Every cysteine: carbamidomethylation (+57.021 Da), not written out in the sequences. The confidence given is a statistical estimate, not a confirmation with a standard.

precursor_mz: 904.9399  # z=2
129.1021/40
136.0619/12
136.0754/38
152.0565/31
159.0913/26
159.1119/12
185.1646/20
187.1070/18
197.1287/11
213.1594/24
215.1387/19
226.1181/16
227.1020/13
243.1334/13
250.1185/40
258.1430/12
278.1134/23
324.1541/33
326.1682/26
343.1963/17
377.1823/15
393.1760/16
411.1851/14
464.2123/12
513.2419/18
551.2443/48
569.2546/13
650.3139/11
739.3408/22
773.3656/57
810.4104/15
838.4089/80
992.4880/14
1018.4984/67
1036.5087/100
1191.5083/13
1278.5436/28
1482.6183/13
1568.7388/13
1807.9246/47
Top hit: LFDHPEVPTPPESASVS
Probability correct: 90%
Alternatives: none
Backbone bonds with an ion: 4 of 16 | Protein: Fatty acid synthase (Fasn, P19096) | Species: Mus musculus | Specificity: one end was not made by the enzyme | Order not shown by the fragments: L1-H4, P5-E6, P8-T9, P10-S17
Explained peaks: 187.1070: y_2-H2O, 258.1430: internal ASV, 324.1541: internal PPE, 326.1682: internal PEV, 411.1851: internal PPES, 513.2419: b_4, 569.2546: internal PPESAS, 739.3408: b_6, 773.3656: y_8, 810.4104: a_7, 838.4089: b_7, 1018.4984: b_9-H2O, 1036.5087: b_9

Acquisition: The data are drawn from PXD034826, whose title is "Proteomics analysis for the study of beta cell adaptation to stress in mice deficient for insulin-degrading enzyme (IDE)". The sample under study is from Mus musculus. The protein sample was treated with trypsin for digestion. Measured on timsTOF. Fragment peaks have been charge-reduced to 1+ wherever their charge could be determined.